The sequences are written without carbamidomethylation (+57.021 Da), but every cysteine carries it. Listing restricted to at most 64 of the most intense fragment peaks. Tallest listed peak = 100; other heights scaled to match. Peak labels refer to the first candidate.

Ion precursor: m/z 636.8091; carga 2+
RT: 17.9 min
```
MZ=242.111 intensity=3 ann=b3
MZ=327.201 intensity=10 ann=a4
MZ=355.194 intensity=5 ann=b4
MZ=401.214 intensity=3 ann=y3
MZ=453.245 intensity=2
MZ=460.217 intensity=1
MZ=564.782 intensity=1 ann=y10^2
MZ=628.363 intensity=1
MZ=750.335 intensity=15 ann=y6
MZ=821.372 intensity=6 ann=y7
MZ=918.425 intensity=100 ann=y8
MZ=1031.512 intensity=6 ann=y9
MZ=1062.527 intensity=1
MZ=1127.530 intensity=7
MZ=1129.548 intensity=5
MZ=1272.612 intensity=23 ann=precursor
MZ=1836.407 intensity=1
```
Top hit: SGPLPAGEYPER
P(correct): 99%
PTMs: none | Calculated mass: 1271.6146 Da | Share of listed intensity explained: 90% | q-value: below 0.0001 | Observed mass: 1271.604 Da

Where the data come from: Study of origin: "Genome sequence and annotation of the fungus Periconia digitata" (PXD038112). The biological source of the sample is Periconia digitata. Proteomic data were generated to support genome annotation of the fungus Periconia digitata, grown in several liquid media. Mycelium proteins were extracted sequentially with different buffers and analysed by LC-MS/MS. Sample details: strain: Y3 (CNCM I-4278); material: mycelium. The peptides come from proteins digested with trypsin. Which instrument? timsTOF Pro.